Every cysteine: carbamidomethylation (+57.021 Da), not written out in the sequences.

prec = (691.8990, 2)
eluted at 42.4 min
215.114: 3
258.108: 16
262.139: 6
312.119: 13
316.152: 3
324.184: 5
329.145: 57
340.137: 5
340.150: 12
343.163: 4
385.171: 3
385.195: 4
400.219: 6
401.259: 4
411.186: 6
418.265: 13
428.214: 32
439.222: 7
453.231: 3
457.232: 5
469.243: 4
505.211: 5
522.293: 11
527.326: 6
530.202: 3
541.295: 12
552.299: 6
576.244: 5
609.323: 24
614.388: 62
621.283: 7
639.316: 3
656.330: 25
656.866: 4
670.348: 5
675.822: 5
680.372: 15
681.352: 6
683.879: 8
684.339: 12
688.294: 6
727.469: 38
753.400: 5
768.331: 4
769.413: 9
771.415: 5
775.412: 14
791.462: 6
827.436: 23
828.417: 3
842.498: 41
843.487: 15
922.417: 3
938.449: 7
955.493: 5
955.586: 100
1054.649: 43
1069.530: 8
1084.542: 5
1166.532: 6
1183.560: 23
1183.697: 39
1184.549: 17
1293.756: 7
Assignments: int. QE 258.108, b3-NH3 312.119, b3 329.145, a4 400.219, b4-NH3 411.186, y4 418.265, b4 428.214, int. EVLD 457.232, b5 541.295, y6 614.388, b6 656.330, y7 727.469, b7 769.413, y8 842.498, y9 955.586, y10 1054.649, y11 1183.697, y12-H2O 1293.756
Peptide call: AQEVLDLPVGTIK
Confidence in the match: very strong
Mods: none | Intensity explained: 60% | Bond coverage: 7 of 12 | Source protein: Malate synthase (CCNA_01843, A0A0H3C7J5) | Position in protein: 231-243 | Taxon: Caulobacter vibrioides | Observed mass: 1381.783 Da | Residues the ladder does not order: A1-Q2, P8-V9, G10-K13

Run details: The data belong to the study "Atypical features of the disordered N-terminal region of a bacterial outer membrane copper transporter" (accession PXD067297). Sample species: Caulobacter vibrioides NA1000. Experimental condition: strain: NA1000; medium: PYE. Digestion protease: trypsin. Acquired on timsTOF Pro.